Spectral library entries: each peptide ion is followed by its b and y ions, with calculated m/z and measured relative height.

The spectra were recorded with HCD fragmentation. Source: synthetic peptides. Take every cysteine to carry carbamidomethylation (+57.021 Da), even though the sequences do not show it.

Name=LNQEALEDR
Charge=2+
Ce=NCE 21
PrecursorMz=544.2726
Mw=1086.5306
175.119(9) y1;
228.134(88) b2;
290.146(29) y2;
356.193(40) b3;
419.188(60) y3;
430.709(75) y7²⁺;
485.235(32) b4;
487.731(60) y8²⁺;
532.273(71) y4;
556.273(20) b5;
603.310(100) y5;
669.357(9) b6;
732.352(68) y6;
798.399(4) b7;
860.411(92) y7;
913.426(3) b8;
974.454(14) y8
$$$$

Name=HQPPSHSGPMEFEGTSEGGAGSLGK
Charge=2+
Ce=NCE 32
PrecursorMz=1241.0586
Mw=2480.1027
204.134(5) y2;
266.125(32) b2;
317.218(5) y3;
404.250(5) y4;
461.272(9) y5;
532.309(4) y6;
547.262(1) b5;
589.330(3) y7;
646.352(13) y8;
684.321(3) b6;
771.353(2) b7;
775.394(3) y9;
828.375(1) b8;
862.427(4) y10;
918.386(1) b17²⁺;
963.474(3) y11;
967.931(1) y20²⁺;
975.408(2) b19²⁺;
1011.447(4) y21²⁺;
1020.496(10) y12;
1039.437(2) b21²⁺;
1059.974(5) y22²⁺;
1082.953(2) b22²⁺;
1108.500(100) y23²⁺;
1149.538(3) y13;
1172.529(1) y24²⁺;
1185.511(3) b11;
1296.607(3) y14;
1461.622(2) b13;
1653.742(2) y17;
1710.764(3) y18;
1797.796(3) y19;
1835.765(2) b17;
1934.855(1) y20
$$$$

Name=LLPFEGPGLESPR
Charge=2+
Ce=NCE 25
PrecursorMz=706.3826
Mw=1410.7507
227.175(3) b2;
359.204(2) y3;
593.299(100) y11²⁺;
649.841(3) y12²⁺;
755.405(4) y7;
812.426(7) y8;
941.469(5) y9;
1088.537(2) y10;
1185.590(8) y11
$$$$

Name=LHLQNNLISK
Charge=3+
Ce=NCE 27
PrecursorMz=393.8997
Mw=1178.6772
147.113(32) y1;
174.118(3) y3²⁺;
230.660(5) y4²⁺;
234.145(100) y2;
251.150(40) b2;
347.229(78) y3;
360.693(13) b6²⁺;
364.234(29) b3;
460.313(17) y4;
492.293(16) b4;
574.356(7) y5;
606.336(18) b5;
720.379(36) b6;
816.457(8) y7;
833.463(4) b7
$$$$

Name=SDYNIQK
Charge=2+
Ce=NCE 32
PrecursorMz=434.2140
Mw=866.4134
147.113(43) y1;
203.066(72) b2;
275.171(52) y2;
388.255(34) y3;
480.173(15) b4;
502.298(71) y4;
665.362(100) y5;
780.389(33) y6
$$$$

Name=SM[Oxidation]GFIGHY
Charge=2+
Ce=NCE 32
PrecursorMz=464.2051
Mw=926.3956
182.081(19) y1;
235.075(37) b2;
292.096(16) b3;
319.140(81) y2;
347.171(4) y6²⁺;
376.162(83) y3;
420.689(4) y7²⁺;
439.165(4) b4;
489.246(44) y4;
609.270(2) b6;
636.314(15) y5;
693.336(100) y6
$$$$

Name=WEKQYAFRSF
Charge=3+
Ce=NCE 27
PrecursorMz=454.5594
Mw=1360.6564
166.086(11) y1;
253.118(4) y2;
278.648(3) y4²⁺;
314.166(3) y5²⁺;
316.129(4) b2;
395.698(3) y6²⁺;
403.695(1) b6²⁺;
409.219(16) y3;
444.224(6) b3;
459.727(3) y7²⁺;
523.775(13) y8²⁺;
556.288(100) y4;
572.283(8) b4;
588.296(26) y9²⁺;
598.796(1) b9²⁺;
627.325(62) y5;
735.346(3) b5;
790.388(27) y6;
918.447(16) y7
$$$$

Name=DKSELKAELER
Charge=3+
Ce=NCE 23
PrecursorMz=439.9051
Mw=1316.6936
175.119(6) y1;
244.129(8) b2;
309.166(4) y5²⁺;
351.195(3) b6²⁺;
373.214(6) y6²⁺;
386.714(6) b7²⁺;
417.246(11) y3;
429.756(27) y7²⁺;
460.204(9) b4;
494.277(6) y8²⁺;
537.793(100) y9²⁺;
546.288(15) y4;
573.288(9) b5;
617.325(24) y5;
701.383(5) b6
$$$$

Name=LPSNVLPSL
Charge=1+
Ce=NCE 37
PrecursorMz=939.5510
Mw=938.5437
211.144(30) b2;
219.134(12) y2;
298.176(22) b3;
316.187(38) y3;
412.219(100) b4;
429.271(7) y4;
511.287(88) b5;
624.372(7) b6
$$$$